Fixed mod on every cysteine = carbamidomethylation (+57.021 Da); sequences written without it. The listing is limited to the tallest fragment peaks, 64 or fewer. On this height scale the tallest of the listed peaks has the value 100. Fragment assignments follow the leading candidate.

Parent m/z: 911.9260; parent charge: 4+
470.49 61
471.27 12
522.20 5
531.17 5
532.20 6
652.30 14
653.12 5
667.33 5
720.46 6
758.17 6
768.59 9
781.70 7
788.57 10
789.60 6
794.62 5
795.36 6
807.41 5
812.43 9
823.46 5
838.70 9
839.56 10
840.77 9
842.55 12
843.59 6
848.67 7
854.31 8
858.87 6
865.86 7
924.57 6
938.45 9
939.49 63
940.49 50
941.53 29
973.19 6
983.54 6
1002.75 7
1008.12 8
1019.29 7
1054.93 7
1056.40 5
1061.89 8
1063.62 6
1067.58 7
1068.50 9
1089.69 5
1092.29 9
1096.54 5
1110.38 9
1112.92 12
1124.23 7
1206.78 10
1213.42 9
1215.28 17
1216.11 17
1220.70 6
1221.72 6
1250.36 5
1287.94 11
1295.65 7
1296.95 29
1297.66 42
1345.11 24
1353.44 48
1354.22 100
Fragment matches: 470.49: y9(2+), 720.46: b7, 812.43: b16(2+), 842.55: y8, 843.59: y8 M+1, 939.49: y9 or y17(2+), 1054.93: y20(2+), 1206.78: b24-H2O(2+), 1213.42: y23(2+), 1296.95: b25(2+), 1353.44: b26(2+)
ID: GHDLSPLASDILTN(deam)TSGSMDEGDDYLPPTTPAVEK
Posterior probability: 40%
Not ruled out: GHDLSPLASDILTNTSGSMDEGDDYLPPTTPAVEK with an M+1 precursor [35%]; something unlisted [25%]

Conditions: The study's record names Mus musculus and Rattus norvegicus. Sample details: method: Orbitrap Elite, nanoLC-MS/MS, CID top-10, positive; genotype: Noelin-1/2/3 triple knockout; treatment: affinity purification with anti-GluA1-4 antibody mix. Protease used: trypsin. Fragmented by CID. Expect fragment mass errors of up to 0.5 m/z.